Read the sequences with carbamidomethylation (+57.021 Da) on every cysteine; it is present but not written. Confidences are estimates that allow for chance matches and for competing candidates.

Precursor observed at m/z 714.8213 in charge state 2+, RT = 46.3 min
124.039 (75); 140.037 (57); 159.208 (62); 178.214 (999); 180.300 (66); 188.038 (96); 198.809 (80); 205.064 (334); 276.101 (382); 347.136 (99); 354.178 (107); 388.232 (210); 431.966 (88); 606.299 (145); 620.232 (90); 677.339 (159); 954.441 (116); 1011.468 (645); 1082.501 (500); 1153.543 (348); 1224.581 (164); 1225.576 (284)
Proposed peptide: GM(+15.99)AAAGNYAW(+31.99)VNR, probability 90%
Chemical formula: C60H89N19O20S; Calculated mass: 1427.6252 Da; Error: +2.0 ppm; Cleavages seen: 8 of 12; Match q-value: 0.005; Protein match: RNA-splicing ligase RtcB homolog (RTCB, Q9Y3I0); Position in protein: 309-321; Residues whose order the peaks leave open: G1-M2, N7-Y8, V11-R13
Fragment matches:
1011.47 → y8
1082.50 → y9
276.10 → b3
1153.54 → y10
205.06 → b2
388.23 → y3
1224.58 → y11
677.34 → y5
606.30 → y4
954.44 → y7
354.18 → b5-CH4SO
347.14 → b4

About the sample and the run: Origin (species): Homo sapiens. Sample details: strain: HEK293T; material: cells; extract: K-ε-GG ubiquitin remnant peptide enrichment. Digestion of the proteins employed trypsin. Fragmentation: HCD; instrument: Orbitrap Fusion Lumos.